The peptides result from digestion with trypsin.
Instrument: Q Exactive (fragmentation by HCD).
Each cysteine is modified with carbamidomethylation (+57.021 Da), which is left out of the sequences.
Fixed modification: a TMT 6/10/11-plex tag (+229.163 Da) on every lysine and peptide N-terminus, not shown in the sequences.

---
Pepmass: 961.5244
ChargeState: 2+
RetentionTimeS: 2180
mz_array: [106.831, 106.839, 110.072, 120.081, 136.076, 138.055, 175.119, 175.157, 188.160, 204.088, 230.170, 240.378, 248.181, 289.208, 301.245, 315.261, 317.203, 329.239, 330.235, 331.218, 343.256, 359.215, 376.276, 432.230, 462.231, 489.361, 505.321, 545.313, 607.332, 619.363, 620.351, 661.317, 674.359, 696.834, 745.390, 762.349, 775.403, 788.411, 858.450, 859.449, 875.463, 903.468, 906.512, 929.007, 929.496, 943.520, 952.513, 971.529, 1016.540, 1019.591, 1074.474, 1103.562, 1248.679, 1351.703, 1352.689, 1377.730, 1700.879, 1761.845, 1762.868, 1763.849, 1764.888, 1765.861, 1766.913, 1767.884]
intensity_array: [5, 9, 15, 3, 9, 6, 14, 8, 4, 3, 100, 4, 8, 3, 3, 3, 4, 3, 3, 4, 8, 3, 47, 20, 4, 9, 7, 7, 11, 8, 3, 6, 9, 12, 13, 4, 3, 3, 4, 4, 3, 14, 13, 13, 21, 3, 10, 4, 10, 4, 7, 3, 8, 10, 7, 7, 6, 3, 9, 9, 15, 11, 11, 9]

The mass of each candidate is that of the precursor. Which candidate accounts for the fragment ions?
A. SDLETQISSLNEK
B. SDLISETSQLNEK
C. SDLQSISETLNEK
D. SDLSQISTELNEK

A, sequence SDLETQISSLNEK. Matches (b and y ions) = 15 for A, 7 for B, 7 for C and 7 for D.

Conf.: very strong, 99%
Ion assignments: 230.17: tag ion, 289.21: a1, 317.20: b1, 376.28: y1, 432.23: b2, 505.32: y2, 545.31: b3, 619.36: y3, 674.36: b4, 775.40: b5, 875.46: a6, 903.47: b6, 906.51: y6, 952.51: prec-H2O++, 1016.54: b7, 1019.59: y7, 1103.56: b8, 1248.68: y9, 1377.73: y10